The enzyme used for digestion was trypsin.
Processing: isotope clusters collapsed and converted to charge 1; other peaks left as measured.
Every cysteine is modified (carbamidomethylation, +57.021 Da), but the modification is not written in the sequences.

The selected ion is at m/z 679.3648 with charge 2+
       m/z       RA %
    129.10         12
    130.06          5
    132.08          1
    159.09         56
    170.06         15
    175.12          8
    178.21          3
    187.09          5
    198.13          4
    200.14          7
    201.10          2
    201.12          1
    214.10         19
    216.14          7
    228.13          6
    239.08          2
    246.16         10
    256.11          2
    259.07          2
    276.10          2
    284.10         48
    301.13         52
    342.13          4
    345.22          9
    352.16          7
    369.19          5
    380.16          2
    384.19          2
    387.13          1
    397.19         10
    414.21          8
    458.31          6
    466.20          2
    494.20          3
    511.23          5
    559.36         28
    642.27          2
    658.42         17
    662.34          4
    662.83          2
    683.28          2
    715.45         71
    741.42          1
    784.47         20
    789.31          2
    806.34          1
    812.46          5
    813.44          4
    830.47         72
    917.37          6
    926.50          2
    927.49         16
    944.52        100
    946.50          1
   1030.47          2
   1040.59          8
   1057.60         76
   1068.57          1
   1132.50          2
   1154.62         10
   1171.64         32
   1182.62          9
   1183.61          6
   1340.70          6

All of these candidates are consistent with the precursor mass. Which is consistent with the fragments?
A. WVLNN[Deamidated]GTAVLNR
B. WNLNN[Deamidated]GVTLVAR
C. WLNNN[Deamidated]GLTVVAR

The answer is B.

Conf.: 0.99
Interpreted peaks:
  159.09 imm. W
  175.12 y1
  200.14 NL-CO internal
  201.12 VT internal
  228.13 NL internal
  246.16 y2
  284.10 b2-NH3
  301.13 b2
  345.22 y3
  397.19 b3-NH3
  414.21 b3
  458.31 y4
  511.23 b4-NH3
  559.36 y5
  658.42 y6
  683.28 b6-NH3
  715.45 y7
  812.46 y8-H2O
  813.44 y8-NH3
  830.47 y8
  926.50 y9-H2O
  927.49 y9-NH3
  944.52 y9
  1057.60 y10
  1154.62 y11-NH3
  1171.64 y11
  1183.61 b11